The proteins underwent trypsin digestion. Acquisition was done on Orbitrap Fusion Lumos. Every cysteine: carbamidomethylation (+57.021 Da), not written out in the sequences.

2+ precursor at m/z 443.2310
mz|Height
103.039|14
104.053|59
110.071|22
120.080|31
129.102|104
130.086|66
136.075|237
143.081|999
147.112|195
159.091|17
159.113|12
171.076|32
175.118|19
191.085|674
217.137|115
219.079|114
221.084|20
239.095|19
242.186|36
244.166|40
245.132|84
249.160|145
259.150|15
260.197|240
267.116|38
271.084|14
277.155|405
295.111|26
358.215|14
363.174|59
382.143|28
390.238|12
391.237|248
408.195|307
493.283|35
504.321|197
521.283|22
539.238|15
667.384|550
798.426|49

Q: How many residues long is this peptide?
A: Its length is 7 residues.

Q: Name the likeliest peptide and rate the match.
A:
1) SMYLMIK (99%)

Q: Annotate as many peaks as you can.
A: a2 (191.09), y5 (667.38), int(YL) (277.16), int(MYL) (408.20), y3 (391.24), y2 (260.20), Y immonium (136.08), y4 (504.32), y1 (147.11), int(YL-CO) (249.16), int(LM-CO) (217.14), b2 (219.08), y1-H2O (129.10), int(LM) (245.13), y1-NH3 (130.09), M immonium (104.05), y6 (798.43), int(MY-CO) (267.12), y2-H2O (242.19), b3 (382.14), int(MY) (295.11), int(YLMI) (521.28), int(MYLM) (539.24), int(LMI) (358.22)

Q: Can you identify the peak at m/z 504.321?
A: The ion at m/z 504.321 is y4, corresponding to the last 4 residues (LMIK), charge 1+.

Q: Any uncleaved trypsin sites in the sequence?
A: It has none.

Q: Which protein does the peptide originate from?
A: Dehydrogenase/reductase SDR family member 6 (BDH2, Q9BUT1), residues 108 to 114.

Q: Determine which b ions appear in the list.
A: b2 and b3.